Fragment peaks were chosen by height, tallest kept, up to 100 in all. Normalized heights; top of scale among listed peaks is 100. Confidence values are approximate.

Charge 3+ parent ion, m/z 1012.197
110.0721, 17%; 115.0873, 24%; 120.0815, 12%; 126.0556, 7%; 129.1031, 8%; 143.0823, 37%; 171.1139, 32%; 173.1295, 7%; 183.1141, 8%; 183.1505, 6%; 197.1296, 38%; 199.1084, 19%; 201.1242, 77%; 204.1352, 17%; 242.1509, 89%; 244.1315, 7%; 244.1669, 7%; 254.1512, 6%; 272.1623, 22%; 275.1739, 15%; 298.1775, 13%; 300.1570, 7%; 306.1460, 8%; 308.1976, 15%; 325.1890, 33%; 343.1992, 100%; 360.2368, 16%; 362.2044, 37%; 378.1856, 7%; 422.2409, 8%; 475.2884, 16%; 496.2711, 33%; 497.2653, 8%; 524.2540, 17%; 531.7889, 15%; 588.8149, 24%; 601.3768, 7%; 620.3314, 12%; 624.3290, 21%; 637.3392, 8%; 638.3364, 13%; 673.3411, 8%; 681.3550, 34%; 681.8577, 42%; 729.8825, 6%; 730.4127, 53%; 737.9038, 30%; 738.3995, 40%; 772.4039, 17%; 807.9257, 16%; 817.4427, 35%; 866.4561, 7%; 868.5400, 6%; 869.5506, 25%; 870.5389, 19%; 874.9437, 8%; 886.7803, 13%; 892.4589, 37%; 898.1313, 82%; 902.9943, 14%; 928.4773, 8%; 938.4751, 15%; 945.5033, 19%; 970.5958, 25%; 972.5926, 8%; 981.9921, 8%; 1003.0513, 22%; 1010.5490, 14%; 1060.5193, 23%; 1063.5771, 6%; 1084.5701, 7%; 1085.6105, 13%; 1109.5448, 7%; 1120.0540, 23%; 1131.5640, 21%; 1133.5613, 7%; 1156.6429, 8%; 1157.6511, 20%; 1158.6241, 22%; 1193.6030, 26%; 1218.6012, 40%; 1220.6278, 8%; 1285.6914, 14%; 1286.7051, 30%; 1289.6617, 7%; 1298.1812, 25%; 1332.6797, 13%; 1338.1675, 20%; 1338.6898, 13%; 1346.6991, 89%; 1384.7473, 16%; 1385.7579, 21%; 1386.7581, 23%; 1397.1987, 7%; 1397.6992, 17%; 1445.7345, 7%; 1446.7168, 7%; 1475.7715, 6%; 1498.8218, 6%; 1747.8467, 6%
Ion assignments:
mz,ion
204.1352,y(2)
275.1739,y(3)
362.2044,y(4)
475.2884,y(5)
730.4127,y(8)
817.4427,y(9)
945.5033,y(10)
1060.5193,y(11)
1131.5640,y(12)
1218.6012,y(13)
1445.7345,y(15)
1298.1812,y(27) 2+
1346.6991,y(28) 2+
1397.1987,y(29) 2+
143.0823,b(2)
242.1509,b(3)
343.1992,b(4)
129.1031,y(1)-H2O
928.4773,y(10)-NH3
1289.6617,y(27)-NH3 2+
1338.1675,y(28)-NH3 2+
325.1890,b(4)-H2O
422.2409,b(5)-H2O
1386.7581,b(15)-H2O
115.0873,a(2)
254.1512,internal AVT-H2O
272.1623,internal AVT
298.1775,internal VTP
308.1976,internal PPL
110.0721,H immonium
120.0815,F immonium
1397.6992,y(29) 2+ iso1
Rank 1: AAVTPPLFAASGLHANANLSADQSPSALSAGK
Assignment confidence: very likely, 90%
Mods: none
Elemental formula: C132H212N38O44
Matched intensity: 42%
Bonds covered: 15 of 31
Protein: PDZ and LIM domain protein 5 (PDLIM5, Q96HC4)
Residues: 167-198
Species: Homo sapiens
Neutral mass: 3033.569 Da
Residues the ladder does not order: P6-A17, N18-L19, P25-A27, G31-K32

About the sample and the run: organism=Homo sapiens. Sample details: method: Q Exactive, LC-MS/MS. MS/MS fragmentation: HCD.